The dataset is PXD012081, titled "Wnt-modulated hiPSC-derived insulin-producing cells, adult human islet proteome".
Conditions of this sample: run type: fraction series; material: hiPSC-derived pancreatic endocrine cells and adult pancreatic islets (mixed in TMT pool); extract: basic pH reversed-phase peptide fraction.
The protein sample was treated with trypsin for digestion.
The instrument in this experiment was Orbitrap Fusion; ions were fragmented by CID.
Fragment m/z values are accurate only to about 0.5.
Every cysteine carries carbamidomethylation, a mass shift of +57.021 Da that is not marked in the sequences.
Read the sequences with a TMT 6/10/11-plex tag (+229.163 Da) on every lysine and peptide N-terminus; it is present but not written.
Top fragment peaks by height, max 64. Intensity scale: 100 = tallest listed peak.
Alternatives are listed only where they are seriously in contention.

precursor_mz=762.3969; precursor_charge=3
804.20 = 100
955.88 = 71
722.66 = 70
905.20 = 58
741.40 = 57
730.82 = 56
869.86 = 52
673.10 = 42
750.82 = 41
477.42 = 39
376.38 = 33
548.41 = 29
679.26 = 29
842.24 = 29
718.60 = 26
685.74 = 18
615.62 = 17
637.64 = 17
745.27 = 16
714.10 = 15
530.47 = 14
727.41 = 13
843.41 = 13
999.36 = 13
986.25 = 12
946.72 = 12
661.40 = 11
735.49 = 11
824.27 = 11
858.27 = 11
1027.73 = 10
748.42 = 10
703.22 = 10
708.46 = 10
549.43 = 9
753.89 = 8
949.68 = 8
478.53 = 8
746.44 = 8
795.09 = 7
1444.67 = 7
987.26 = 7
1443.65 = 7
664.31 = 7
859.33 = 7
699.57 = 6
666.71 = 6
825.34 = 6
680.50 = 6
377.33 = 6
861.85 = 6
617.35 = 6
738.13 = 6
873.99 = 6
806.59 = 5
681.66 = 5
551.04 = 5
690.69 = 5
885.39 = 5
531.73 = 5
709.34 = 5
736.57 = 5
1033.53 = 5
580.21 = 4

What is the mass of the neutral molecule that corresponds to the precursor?
Evaluating 3 × (m/z − 1.00728) gives 2284.169 Da.

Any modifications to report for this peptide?
No, nothing to report.

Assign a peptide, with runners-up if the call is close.
CGGLQLQNEDVYMATK
Estimated confidence: 0.99
Runners-up: none in contention

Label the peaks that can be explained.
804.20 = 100 b12^2+
955.88 = 71 b15^2+
722.66 = 70 b11^2+
905.20 = 58 b14^2+
741.40 = 57 n/a
730.82 = 56 n/a
869.86 = 52 b13^2+
673.10 = 42 b10^2+
750.82 = 41 n/a
477.42 = 39 y2
376.38 = 33 y1
548.41 = 29 y3
679.26 = 29 y4
842.24 = 29 y5
718.60 = 26 n/a
685.74 = 18 n/a
615.62 = 17 b9^2+
637.64 = 17 n/a
745.27 = 16 b5
714.10 = 15 n/a
530.47 = 14 n/a
727.41 = 13 b5-H2O
843.41 = 13 y5 13C
999.36 = 13 n/a
986.25 = 12 b7
946.72 = 12 n/a
661.40 = 11 y4-H2O
735.49 = 11 n/a
824.27 = 11 y5-H2O
858.27 = 11 b6
1027.73 = 10 n/a
748.42 = 10 n/a
703.22 = 10 n/a
708.46 = 10 n/a
549.43 = 9 y3 13C
753.89 = 8 n/a
949.68 = 8 n/a
478.53 = 8 y2 13C
746.44 = 8 b5 13C
795.09 = 7 n/a
1444.67 = 7 b11 13C
987.26 = 7 b7 13C
1443.65 = 7 b11
664.31 = 7 n/a
859.33 = 7 b6 13C
699.57 = 6 n/a
666.71 = 6 n/a
825.34 = 6 n/a
680.50 = 6 n/a
377.33 = 6 y1 13C
861.85 = 6 n/a
617.35 = 6 b4
738.13 = 6 n/a
873.99 = 6 n/a
806.59 = 5 n/a
681.66 = 5 n/a
551.04 = 5 n/a
690.69 = 5 n/a
885.39 = 5 n/a
531.73 = 5 n/a
709.34 = 5 n/a
736.57 = 5 n/a
1033.53 = 5 n/a
580.21 = 4 n/a

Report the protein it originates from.
Mitochondrial 10-formyltetrahydrofolate dehydrogenase (ALDH1L2, Q3SY69), residues 389 to 404.

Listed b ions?
b4, b5, b6, b7, b9, b10, b11, b12, b13, b14 and b15.

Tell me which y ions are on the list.
y1, y2, y3, y4 and y5.

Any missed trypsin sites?
There are none.